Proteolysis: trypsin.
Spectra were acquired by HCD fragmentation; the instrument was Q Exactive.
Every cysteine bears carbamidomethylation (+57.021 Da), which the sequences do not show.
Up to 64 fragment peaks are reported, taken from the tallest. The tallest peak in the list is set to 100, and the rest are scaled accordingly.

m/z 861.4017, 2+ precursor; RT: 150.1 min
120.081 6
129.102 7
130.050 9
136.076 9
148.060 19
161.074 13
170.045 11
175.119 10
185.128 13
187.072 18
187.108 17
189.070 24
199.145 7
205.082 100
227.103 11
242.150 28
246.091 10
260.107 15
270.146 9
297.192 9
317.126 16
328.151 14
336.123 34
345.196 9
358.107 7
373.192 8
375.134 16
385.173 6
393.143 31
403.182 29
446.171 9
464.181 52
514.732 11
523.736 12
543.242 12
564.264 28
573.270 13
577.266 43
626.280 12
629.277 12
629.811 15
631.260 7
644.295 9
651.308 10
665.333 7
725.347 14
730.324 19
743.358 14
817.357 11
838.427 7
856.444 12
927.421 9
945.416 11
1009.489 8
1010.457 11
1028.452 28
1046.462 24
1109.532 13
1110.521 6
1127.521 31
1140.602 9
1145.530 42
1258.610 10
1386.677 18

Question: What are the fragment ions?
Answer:
y2: 205.082
y5: 464.181
y6: 577.266
b11: 1145.530
y3: 336.123
b11-H2O: 1127.521
y4: 393.143
b4: 403.182
int(IAG): 242.150
b10-H2O: 1028.452
int(GM): 189.070
b10: 1046.462
b7: 730.324
y1: 148.060
b14: 1386.677
y2-H2O: 187.072
b2: 187.108
int(AGMG): 317.126
y4-H2O: 375.134
int(AGM): 260.107
int(PET): 328.151
int(IA): 185.128
int(GM-CO): 161.074
int(PETSQ): 543.242
b6: 629.277
b9: 945.416
int(PE): 227.103
b8: 817.357
b12: 1258.610
int(GMG): 246.091
y5-H2O: 446.171
y1-H2O: 130.050
b3-H2O: 270.146
int(IAGM): 373.192
b4-H2O: 385.173

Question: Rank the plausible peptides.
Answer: VSTDPETSQTVIAGMGE
How sure: 99%

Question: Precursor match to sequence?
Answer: The expected m/z is 861.3985, making the error +3.7 ppm.

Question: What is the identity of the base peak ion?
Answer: m/z 205.082: y2, the last 2 residues (GE), charge 1+.

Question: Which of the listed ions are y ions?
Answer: y1, y2, y3, y4, y5 and y6.

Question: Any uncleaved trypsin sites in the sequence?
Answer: The peptide contains none.